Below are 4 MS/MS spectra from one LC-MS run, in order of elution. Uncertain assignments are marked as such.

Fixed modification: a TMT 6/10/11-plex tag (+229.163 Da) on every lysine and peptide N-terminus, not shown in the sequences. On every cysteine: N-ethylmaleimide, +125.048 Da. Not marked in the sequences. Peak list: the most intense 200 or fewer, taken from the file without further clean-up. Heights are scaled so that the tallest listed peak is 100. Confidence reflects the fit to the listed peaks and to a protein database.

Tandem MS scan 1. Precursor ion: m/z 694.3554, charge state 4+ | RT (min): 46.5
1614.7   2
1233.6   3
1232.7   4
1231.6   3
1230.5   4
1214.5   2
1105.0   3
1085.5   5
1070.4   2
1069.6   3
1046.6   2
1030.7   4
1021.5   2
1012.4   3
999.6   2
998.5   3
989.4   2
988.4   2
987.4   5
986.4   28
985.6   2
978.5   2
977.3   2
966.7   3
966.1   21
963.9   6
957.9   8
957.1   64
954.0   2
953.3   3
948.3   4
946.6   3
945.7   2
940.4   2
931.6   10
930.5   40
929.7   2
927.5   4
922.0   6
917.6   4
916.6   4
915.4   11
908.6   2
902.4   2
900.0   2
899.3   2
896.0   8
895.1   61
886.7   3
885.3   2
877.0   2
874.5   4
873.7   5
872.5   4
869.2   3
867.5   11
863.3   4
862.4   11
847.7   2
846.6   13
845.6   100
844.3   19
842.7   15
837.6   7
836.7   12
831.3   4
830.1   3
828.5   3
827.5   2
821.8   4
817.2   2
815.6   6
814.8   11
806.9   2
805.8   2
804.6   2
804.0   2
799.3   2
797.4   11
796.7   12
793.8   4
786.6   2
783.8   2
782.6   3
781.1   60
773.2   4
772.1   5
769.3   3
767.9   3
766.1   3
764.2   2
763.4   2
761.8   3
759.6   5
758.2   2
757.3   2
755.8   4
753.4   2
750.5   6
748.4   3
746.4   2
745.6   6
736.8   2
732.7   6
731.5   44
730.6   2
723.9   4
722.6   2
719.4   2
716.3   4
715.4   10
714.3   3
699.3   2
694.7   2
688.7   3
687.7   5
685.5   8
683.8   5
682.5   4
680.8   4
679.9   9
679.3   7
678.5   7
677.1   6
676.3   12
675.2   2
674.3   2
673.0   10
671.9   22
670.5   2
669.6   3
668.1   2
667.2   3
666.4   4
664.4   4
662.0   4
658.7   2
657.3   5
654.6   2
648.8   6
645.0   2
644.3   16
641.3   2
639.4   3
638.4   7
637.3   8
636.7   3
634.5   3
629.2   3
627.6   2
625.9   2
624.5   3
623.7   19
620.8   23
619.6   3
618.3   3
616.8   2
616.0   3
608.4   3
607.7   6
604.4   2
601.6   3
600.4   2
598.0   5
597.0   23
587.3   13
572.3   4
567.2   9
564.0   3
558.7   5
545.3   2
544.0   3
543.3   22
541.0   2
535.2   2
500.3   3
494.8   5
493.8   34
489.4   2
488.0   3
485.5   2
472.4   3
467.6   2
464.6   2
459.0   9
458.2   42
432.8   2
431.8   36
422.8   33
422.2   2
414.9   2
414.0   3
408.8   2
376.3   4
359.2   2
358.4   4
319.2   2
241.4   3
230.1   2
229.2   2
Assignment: EIDQEAAVEVSQLRDPQHD[Dehydrated]LDR [uncertain, 40%] or EIDQEAAVEVSQLRDPQHDLD[Dehydrated]R [uncertain, 40%]
The site of the modification is ambiguous.
Protein: Cytochrome b-c1 complex subunit Rieske, mitochondrial (Uqcrfs1, Q9CR68)
Annotated peaks under the best match: 500.3 -> y4; 637.3 -> y5; 862.4 -> y7; 431.8 -> y7^2; 977.3 -> y8; 567.2 -> y9^2; 623.7 -> y10^2; 731.5 -> y12^2; 781.1 -> y13^2; 845.6 -> y14^2; 895.1 -> y15^2; 597.0 -> y15^3; 930.5 -> y16^2; 620.8 -> y16^3; 966.1 -> y17^2; 644.3 -> y17^3; 472.4 -> b2; 587.3 -> b3; 715.4 -> b4; 844.3 -> b5; 422.8 -> b5^2; 915.4 -> b6; 458.2 -> b6^2; 986.4 -> b7; 493.8 -> b7^2; 543.3 -> b8^2; 957.1 -> b15^2; 867.5 -> b21^3; 716.3 -> b4 13C; 863.3 -> y7 13C; 987.4 -> b7 13C

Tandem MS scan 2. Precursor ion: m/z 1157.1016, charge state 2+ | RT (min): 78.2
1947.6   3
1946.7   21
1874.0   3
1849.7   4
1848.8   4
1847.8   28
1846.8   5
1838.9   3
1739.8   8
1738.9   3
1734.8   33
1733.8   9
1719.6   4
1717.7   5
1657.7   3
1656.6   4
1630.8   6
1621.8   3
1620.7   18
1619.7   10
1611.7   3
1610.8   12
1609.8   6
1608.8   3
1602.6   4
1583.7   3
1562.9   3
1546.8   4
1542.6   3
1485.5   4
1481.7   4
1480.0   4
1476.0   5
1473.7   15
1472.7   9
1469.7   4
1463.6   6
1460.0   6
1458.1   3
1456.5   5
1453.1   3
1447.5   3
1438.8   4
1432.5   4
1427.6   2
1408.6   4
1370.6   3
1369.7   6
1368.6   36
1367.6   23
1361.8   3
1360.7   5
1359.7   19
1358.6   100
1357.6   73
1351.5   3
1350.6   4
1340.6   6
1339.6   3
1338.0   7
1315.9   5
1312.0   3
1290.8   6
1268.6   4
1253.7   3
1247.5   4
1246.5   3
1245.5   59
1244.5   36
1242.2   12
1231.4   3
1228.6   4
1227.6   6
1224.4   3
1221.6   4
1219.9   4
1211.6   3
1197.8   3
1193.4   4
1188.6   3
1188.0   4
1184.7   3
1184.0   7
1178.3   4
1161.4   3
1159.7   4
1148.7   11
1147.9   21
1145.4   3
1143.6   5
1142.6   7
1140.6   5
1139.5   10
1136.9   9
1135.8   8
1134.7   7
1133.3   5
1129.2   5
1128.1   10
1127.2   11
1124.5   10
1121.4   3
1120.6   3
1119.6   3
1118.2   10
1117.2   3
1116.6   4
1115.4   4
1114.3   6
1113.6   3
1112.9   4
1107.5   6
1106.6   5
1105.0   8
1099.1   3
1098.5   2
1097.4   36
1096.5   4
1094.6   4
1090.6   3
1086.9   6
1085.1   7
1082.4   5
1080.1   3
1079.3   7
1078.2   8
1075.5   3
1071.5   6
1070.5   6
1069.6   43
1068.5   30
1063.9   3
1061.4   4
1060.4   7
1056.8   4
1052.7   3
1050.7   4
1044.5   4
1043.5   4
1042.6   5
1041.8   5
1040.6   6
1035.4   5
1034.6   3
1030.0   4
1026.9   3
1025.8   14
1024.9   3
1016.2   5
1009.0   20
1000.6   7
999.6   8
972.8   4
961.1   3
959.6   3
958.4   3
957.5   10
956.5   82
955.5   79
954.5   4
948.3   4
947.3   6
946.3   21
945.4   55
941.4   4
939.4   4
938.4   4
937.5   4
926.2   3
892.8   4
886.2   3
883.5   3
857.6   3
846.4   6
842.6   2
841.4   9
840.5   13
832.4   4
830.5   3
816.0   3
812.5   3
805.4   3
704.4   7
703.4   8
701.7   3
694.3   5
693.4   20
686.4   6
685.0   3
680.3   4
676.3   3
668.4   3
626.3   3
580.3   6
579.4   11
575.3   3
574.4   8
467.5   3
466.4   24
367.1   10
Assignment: HVINFDLPSDIEEYVHR selected as M+1 [favoured, 70%] or HVIN[Deamidated]FDLPSDIEEYVHR [outside chance, 30%]
The 1 Da shift has two readings: isotope or deamidation.
Annotated peaks under the best match: 832.4 -> y6; 945.4 -> y7; 1060.4 -> y8; 1244.5 -> y10; 1357.6 -> y11; 1472.7 -> y12; 1619.7 -> y13; 1733.8 -> y14; 1846.8 -> y15; 367.1 -> b1; 466.4 -> b2; 579.4 -> b3; 693.4 -> b4; 840.5 -> b5; 955.5 -> b6; 1068.5 -> b7; 1367.6 -> b10; 1609.8 -> b12; 1738.9 -> b13; 1069.6 -> b16^2; 1340.6 -> y11-NH3; 676.3 -> b4-NH3; 937.5 -> b6-H2O; 938.4 -> b6-NH3; 1350.6 -> b10-NH3; 812.5 -> a5; 1040.6 -> a7; 467.5 -> b2 13C; 580.3 -> b3 13C; 694.3 -> b4 13C; 946.3 -> y7 13C; 1061.4 -> y8 13C; 1351.5 -> b10-NH3 13C

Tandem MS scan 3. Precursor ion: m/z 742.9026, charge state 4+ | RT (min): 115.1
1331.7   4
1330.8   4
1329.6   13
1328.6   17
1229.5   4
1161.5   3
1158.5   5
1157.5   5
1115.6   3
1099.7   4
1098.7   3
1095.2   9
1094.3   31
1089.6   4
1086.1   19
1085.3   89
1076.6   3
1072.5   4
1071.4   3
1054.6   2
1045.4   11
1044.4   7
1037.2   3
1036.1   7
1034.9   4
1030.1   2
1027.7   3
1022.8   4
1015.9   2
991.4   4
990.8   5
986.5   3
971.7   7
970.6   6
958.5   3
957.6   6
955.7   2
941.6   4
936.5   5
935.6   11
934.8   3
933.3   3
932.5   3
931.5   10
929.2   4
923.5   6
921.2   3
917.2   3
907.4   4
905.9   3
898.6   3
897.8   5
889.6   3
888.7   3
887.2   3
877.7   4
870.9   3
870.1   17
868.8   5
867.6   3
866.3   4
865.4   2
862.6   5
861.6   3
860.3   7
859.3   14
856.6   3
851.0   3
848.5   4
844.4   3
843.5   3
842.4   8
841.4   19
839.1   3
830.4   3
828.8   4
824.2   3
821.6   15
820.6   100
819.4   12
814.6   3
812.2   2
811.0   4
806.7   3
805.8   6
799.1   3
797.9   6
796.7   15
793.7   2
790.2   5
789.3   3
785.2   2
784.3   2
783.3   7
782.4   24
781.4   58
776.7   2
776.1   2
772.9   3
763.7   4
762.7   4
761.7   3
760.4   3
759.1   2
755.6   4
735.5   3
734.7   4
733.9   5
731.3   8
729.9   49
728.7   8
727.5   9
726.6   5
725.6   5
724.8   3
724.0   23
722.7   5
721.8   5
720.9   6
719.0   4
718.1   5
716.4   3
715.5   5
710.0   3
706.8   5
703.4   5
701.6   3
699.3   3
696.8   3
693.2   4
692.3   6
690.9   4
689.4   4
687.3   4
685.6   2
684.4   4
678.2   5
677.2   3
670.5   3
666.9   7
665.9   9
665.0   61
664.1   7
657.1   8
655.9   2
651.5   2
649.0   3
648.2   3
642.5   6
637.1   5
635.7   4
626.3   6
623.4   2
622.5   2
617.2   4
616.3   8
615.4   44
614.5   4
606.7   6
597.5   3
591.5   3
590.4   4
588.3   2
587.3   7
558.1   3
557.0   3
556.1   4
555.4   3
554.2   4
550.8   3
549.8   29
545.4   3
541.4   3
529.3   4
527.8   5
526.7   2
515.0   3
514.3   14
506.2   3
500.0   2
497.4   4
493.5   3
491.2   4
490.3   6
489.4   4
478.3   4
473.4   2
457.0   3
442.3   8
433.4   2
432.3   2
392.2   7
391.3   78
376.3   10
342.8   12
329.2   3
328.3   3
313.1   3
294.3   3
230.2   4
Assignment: VISPTGNEAMVPSVCFTVPPPNK selected as M+1 [secure, 99%]
Matched intensity: 43%; Protein: Dystonin (Dst, Q91ZU6)
Annotated peaks: 376.3 -> y1; 587.3 -> y3; 684.4 -> y4; 342.8 -> y4^2; 781.4 -> y5; 391.3 -> y5^2; 820.6 -> y12^2; 870.1 -> y13^2; 935.6 -> y14^2; 442.3 -> b2; 529.3 -> b3; 727.5 -> b5; 514.3 -> b8^2; 1098.7 -> b9; 549.8 -> b9^2; 615.4 -> b10^2; 1328.6 -> b11; 665.0 -> b11^2; 1094.3 -> b18^2; 1085.3 -> b18-H2O^2; 588.3 -> y3 13C; 782.4 -> y5 13C; 1329.6 -> b11 13C

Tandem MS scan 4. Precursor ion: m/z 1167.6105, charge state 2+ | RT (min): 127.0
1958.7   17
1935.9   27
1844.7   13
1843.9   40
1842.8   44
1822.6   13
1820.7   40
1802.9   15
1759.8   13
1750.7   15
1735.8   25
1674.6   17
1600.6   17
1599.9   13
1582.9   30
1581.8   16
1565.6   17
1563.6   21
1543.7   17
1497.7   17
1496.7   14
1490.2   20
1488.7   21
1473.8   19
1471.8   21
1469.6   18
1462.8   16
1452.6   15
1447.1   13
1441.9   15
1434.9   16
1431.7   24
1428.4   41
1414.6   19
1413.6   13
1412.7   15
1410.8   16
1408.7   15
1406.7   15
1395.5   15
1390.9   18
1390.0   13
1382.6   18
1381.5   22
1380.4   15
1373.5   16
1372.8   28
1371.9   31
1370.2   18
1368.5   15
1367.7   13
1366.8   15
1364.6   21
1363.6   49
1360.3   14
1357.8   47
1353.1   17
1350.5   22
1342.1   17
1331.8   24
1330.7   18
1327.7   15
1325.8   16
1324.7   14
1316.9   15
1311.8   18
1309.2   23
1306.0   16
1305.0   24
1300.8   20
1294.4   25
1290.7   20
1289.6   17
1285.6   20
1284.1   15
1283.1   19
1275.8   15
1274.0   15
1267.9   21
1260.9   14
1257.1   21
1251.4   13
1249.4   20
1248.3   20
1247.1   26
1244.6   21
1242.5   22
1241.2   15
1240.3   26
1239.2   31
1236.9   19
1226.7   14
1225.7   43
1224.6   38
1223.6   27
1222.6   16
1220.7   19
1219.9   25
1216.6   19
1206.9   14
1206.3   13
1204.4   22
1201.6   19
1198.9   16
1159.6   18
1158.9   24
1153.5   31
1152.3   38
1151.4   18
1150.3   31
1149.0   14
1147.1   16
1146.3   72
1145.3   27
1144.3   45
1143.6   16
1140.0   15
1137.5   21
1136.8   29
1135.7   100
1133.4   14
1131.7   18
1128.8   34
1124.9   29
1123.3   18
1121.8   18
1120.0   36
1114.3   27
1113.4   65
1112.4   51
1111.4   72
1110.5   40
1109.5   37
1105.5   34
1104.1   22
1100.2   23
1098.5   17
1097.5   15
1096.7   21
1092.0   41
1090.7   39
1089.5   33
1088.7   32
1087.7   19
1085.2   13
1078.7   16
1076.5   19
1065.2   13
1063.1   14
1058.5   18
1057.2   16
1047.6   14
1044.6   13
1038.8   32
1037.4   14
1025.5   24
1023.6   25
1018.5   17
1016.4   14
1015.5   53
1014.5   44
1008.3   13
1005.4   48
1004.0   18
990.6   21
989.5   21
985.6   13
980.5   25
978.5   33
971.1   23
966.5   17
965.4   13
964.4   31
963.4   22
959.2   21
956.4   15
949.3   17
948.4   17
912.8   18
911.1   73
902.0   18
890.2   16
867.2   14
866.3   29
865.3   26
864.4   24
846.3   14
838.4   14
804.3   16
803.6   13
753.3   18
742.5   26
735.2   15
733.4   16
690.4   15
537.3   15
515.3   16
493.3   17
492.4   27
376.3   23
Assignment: unknown

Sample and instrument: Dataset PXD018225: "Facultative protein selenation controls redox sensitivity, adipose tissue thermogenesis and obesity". The sample originates from Mus musculus. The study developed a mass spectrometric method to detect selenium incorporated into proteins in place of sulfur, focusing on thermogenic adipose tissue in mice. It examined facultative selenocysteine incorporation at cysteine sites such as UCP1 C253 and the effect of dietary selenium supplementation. The digest was prepared with trypsin. How were the spectra acquired? On LTQ Orbitrap Velos, using CID. Fragment tolerance: 0.5 m/z.